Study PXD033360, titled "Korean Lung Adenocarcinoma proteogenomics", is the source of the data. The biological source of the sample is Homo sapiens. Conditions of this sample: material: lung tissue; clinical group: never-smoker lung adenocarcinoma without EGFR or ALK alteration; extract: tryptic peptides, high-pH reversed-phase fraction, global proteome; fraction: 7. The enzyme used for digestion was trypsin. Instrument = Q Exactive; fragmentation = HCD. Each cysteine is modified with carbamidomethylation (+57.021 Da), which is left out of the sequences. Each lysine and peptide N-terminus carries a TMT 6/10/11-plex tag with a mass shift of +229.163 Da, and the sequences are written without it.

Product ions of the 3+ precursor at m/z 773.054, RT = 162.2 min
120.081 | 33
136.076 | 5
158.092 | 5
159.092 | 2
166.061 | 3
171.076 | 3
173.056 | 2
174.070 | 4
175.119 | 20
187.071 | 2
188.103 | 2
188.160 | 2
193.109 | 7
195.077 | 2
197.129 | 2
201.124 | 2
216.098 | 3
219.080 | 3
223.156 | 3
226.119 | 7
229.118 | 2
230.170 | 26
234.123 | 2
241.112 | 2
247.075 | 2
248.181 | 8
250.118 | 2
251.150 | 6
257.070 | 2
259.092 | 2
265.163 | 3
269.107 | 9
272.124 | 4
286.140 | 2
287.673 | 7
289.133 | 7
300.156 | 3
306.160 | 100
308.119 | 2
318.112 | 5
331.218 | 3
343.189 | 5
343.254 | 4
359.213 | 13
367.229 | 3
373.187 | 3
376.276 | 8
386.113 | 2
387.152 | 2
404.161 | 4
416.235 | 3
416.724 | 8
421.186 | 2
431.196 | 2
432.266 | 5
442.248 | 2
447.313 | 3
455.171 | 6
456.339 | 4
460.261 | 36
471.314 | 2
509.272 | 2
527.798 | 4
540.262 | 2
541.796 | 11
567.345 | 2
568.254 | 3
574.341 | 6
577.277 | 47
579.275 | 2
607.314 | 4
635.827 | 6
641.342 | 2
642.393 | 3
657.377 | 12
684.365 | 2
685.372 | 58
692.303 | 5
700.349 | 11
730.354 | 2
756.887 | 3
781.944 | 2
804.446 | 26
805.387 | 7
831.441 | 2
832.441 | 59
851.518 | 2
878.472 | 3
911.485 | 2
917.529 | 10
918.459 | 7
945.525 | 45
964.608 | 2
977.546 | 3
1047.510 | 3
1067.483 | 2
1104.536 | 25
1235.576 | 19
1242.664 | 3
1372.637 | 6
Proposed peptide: ETPQFLHMGEIIDGVDMR
Chance of being right: 0.99
Formula: C98[13C]4H162N25[15N]O31S2 | Calculated monoisotopic mass: 2316.1445 Da | Cleavages seen: 15 of 17 | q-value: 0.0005 | Protein: Cell surface hyaluronidase CEMIP2 (CEMIP2, Q9UHN6) | Protein's organism: Homo sapiens | Residues the ladder does not order: P3-Q4, G14-V15
What each peak is: 120.081 immonium F, 158.092 y1-NH3, 173.056 internal DG, 175.119 y1, 187.071 internal GE, 201.124 internal ID-CO, 219.080 internal DM-CO, 223.156 internal LH-CO, 226.119 internal PQ, 229.118 internal ID, 230.170 whole tag, 241.112 internal HM-CO, 247.075 internal DM, 251.150 internal LH, 269.107 internal HM, 272.124 internal DGV, 286.140 internal IDG, 289.133 y2-NH3, 300.156 internal GEI, 306.160 y2, 318.112 internal MGE, 331.218 a1, 359.213 b1, 373.187 internal PQF, 387.152 internal DGVD, 404.161 y3-NH3, 421.186 y3, 431.196 internal MGEI, 432.266 a2, 442.248 b2-H2O, 455.171 internal HMGE, 460.261 b2, 541.796 b7²⁺, 577.277 y5, 607.314 b8²⁺, 635.827 b9²⁺, 657.377 a4, 685.372 b4, 692.303 y6, 700.349 b10²⁺, 756.887 b11²⁺, 804.446 a5, 805.387 y7, 832.441 b5, 917.529 a6, 945.525 b6, 1047.510 y9, 1104.536 y10, 1235.576 y11, 1372.637 y12
Another precursor seems to contribute: IIPPGSGIIHQVNLEYLAR/3 at m/z 773.79, with 456.339 b2, 851.518 b7, 878.472 y7, 964.608 b8, 977.546 y8, 1242.664 y10